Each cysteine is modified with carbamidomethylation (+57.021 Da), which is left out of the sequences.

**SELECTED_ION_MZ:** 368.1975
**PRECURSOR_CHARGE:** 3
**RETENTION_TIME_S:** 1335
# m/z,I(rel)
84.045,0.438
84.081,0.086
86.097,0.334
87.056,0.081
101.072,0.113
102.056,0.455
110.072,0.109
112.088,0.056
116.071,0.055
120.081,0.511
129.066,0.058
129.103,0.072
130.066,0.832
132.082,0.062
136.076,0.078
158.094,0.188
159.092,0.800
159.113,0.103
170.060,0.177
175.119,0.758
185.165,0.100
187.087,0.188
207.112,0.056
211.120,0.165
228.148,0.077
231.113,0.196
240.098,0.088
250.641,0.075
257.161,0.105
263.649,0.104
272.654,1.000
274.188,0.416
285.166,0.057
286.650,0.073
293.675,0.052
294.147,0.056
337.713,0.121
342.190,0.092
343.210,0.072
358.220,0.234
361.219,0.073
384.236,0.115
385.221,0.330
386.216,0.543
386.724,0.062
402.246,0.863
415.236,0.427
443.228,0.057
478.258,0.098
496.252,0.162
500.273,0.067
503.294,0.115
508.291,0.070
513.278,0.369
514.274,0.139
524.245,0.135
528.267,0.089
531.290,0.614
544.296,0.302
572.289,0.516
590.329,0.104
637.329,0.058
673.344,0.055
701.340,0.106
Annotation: 175.12 (y1); 274.19 (y2); 402.25 (y3); 531.29 (y4); 228.15 (b2); 285.17 (b3); 386.22 (b4); 572.29 (b5); 286.65 (b5(2+)); 701.34 (b6); 158.09 (y1-17); 257.16 (y2-17); 384.24 (y3-18); 385.22 (y3-17); 513.28 (y4-18); 211.12 (b2-17); 358.22 (a4); 544.30 (a5); 673.34 (a6); 84.05 (imm(E-18)); 101.07 (imm(Q)); 102.06 (imm(E)); 112.09 (imm(R-17)); 159.09 (imm(W))
ID: ARGTWEQVR
Probability correct: 99%
Lower-ranked matches: none
PTMs: none; Formula: C47H75N17O14; Monoisotopic mass: 1101.5679 Da; Bonds covered: 7 of 8; Precursor neutral mass: 1101.571 Da; Residues the ladder does not order: A1-R2

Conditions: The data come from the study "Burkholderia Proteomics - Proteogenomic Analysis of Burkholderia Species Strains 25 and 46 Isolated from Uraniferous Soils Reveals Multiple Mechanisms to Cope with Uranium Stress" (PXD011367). The origin of the sample is Burkholderia sp. H5.7(2011). Experimental condition: strain: SRS-46; genome: SAMN08567954; material: cells; treatment: untreated (no uranium); dose: 0 µM uranium; time: 1 day; medium: 4 M medium with 0.04% yeast extract. The digestion used trypsin. MS instrument: Q Exactive.